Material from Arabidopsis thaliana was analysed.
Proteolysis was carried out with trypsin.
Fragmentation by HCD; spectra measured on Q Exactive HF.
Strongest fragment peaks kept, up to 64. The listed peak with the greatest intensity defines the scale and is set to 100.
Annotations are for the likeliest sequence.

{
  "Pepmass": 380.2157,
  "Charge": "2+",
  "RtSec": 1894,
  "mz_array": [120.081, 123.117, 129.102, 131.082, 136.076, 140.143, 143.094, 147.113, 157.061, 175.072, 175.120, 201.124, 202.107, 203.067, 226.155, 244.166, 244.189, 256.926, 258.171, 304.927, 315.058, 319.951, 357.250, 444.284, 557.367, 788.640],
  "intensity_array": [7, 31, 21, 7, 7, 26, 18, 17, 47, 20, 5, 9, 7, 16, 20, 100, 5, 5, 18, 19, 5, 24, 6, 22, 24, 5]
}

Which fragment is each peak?
147.113 is y_1, 244.166 is y_2, 357.250 is y_3, 444.284 is y_4, 557.367 is y_5, 203.067 is b_2, 129.102 is y_1-H2O, 226.155 is y_2-H2O, 175.072 is a_2, 201.124 is internal LS

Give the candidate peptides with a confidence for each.
SDLSLPK
Confidence in the match: very high, 98%

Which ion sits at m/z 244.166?
That's y_2 at m/z 244.166, in other words the last 2 residues (PK), charge 1+.

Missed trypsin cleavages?
Missed sites: 0.

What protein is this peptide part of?
Mitochondrial uncoupling protein 1 (PUMP1, O81845), residues 7 to 13.